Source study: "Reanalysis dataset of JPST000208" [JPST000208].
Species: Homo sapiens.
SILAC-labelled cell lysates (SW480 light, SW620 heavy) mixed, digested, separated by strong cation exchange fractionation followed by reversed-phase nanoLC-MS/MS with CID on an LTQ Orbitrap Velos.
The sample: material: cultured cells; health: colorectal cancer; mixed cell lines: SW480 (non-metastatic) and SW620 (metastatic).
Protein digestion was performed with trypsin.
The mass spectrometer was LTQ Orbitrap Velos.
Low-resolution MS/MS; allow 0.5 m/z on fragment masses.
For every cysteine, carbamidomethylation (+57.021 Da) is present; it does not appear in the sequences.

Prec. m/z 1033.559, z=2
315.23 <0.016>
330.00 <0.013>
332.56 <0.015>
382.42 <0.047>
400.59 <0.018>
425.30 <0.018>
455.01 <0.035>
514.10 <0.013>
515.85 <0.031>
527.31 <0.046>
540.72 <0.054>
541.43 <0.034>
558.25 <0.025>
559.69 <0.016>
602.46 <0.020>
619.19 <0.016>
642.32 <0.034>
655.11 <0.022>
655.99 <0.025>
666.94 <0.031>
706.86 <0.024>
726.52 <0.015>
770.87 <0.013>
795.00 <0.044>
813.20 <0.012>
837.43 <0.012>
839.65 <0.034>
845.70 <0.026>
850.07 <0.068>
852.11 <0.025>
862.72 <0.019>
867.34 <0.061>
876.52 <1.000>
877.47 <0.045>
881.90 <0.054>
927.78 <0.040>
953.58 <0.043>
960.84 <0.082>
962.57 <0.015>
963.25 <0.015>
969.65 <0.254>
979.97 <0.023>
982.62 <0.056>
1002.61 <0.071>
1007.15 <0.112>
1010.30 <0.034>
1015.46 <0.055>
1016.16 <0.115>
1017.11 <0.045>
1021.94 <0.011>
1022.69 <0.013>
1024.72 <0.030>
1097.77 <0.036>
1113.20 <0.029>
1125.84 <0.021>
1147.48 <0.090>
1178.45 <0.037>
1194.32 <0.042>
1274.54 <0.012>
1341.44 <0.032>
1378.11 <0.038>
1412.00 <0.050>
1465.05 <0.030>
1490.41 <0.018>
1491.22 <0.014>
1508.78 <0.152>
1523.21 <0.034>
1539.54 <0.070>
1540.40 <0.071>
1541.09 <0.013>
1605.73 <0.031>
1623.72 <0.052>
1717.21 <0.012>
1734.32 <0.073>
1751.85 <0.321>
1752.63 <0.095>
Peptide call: GTKRDPALNSGVSQKPDPAK
Conf.: high
Modified residues: none | Formula: C87H148N28O30 | Share of listed intensity explained: 49% | Bond coverage: 8 of 19 | Protein: DNA topoisomerase 2-alpha (TOP2A, P11388) | Taxon: Homo sapiens | Residues the ladder does not order: G1-R4, P6-L8, S10-G11, V12-K15, P16-D17, P18-A19
Assigned peaks: 876.52 b17++, 1751.85 b17, 969.65 y9, 1508.78 y15, 960.84 b19++, 1623.72 y16, 527.31 y5, 953.58 b9, 1097.77 b11, 541.43 b5-NH3, 839.65 b8, 1605.73 y16-H2O, 1024.72 parent-H2O++, 558.25 b5, 315.23 y3